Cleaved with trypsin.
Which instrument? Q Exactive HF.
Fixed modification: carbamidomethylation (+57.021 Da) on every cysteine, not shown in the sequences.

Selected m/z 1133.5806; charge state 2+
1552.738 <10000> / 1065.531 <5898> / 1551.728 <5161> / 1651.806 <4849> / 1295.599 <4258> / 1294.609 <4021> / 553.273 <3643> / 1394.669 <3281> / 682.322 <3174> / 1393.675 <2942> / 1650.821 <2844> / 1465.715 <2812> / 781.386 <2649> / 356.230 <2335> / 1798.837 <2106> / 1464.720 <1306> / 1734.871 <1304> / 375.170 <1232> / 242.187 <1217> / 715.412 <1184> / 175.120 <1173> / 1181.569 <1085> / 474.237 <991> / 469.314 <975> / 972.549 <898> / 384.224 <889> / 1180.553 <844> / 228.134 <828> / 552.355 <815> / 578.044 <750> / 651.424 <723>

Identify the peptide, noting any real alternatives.
1. LKNLM[Oxidation]VSAVNDGQVVEGGYTR | 99%

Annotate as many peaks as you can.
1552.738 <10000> [?] / 1065.531 <5898> [y10] / 1551.728 <5161> [y15] / 1651.806 <4849> [?] / 1295.599 <4258> [?] / 1294.609 <4021> [y12] / 553.273 <3643> [y5] / 1394.669 <3281> [y13 13C] / 682.322 <3174> [y6] / 1393.675 <2942> [y13] / 1650.821 <2844> [y16] / 1465.715 <2812> [?] / 781.386 <2649> [y7] / 356.230 <2335> [b3] / 1798.837 <2106> [?] / 1464.720 <1306> [y14] / 1734.871 <1304> [?] / 375.170 <1232> [internal-NLM[Oxidation]] / 242.187 <1217> [b2] / 715.412 <1184> [b6] / 175.120 <1173> [y1] / 1181.569 <1085> [?] / 474.237 <991> [internal-NLM[Oxidation]V] / 469.314 <975> [b4] / 972.549 <898> [b9] / 384.224 <889> [internal-GQVV] / 1180.553 <844> [y11] / 228.134 <828> [internal-NL] / 552.355 <815> [b5-CH4SO] / 578.044 <750> [?] / 651.424 <723> [b6-CH4SO]